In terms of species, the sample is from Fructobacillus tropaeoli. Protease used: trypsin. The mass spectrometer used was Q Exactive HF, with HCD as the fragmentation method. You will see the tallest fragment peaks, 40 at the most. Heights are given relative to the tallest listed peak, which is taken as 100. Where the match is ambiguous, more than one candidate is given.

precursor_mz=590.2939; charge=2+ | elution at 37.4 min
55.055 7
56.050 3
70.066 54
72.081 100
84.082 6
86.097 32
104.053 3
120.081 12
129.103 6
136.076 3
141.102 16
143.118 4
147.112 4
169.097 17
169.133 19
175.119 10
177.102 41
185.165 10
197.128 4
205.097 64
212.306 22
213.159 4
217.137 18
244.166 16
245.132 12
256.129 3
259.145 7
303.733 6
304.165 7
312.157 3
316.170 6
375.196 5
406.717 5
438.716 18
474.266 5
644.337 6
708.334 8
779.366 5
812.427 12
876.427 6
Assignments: y1 +R 175.119, y3 +AE 375.196, y4 +V 474.266, y6 +SM(ox) 708.334, y7 +A 779.366, y8²⁺ +P 438.716, b2 +GF 205.097, b3 +V 304.165, b9 876.427, y6-CH4SO 644.337, y8-CH4SO 812.427, y8-CH4SO²⁺ 406.717, a2 177.102, internal PA-CO 141.102, internal PA 169.097, internal VP-CO 169.133, internal VP 197.128, internal PAS 256.129, immonium P 70.066, immonium V 72.081, immonium M 104.053, immonium F 120.081
Putative peptide: GFVPASM(ox)VAER, 99%
Formula: C51H82N14O16S
Calculated monoisotopic mass: 1178.5754 Da
Precursor mass error: -1.8 ppm
Matched intensity: 71%
Bonds covered: 8 of 10
Precursor neutral mass: 1178.573 Da